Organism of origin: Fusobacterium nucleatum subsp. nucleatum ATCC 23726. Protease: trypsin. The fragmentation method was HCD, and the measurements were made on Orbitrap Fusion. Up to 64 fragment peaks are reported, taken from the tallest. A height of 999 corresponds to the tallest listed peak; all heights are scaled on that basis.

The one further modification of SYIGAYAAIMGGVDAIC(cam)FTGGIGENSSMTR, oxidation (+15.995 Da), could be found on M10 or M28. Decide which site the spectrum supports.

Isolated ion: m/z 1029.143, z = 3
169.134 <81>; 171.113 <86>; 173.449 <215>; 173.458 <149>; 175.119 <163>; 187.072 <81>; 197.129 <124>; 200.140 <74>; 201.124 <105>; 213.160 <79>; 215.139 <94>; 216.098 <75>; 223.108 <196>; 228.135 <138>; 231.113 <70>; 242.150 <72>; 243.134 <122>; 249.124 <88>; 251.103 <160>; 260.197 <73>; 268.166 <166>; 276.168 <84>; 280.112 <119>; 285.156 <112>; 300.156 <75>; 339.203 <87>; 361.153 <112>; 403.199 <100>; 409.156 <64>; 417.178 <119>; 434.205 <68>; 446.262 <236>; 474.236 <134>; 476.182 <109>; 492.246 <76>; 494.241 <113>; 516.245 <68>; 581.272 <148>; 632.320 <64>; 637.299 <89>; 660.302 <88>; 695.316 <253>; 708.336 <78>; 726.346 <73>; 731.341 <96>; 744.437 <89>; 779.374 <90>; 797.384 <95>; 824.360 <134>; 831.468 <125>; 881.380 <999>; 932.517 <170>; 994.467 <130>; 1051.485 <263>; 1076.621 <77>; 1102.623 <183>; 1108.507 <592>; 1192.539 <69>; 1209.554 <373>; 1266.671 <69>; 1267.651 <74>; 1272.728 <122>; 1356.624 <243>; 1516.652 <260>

The site that agrees with y(8) at 881.380, y(11) at 1108.507 and y(12) at 1209.554 is M10 and not M28. M10 carries the modification: SYIGAYAAIM(ox)GGVDAIC(cam)FTGGIGENSSMTR.

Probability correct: 0.99
Peak assignments: 175.119 is y(1); 276.168 is y(2); 494.241 is y(4); 581.272 is y(5); 695.316 is y(6); 824.360 is y(7); 881.380 is y(8); 994.467 is y(9); 1051.485 is y(10); 1108.507 is y(11); 1209.554 is y(12); 1356.624 is y(13); 1516.652 is y(14); 251.103 is b(2); 492.246 is b(5); 726.346 is b(7); 797.384 is b(8); 1192.539 is y(12)-NH3; 403.199 is b(4)-H2O; 474.236 is b(5)-H2O; 637.299 is b(6)-H2O; 708.336 is b(7)-H2O; 779.374 is b(8)-H2O; 223.108 is a(2); 171.113 is internal IG; 187.072 is internal DA; 216.098 is internal TGG; 228.135 is internal GGI; 231.113 is internal FT-H2O; 242.150 is internal IGA; 249.124 is internal FT; 285.156 is internal GGIG; 300.156 is internal DAI; 361.153 is internal M(ox)GGV; 409.156 is internal C(cam)FT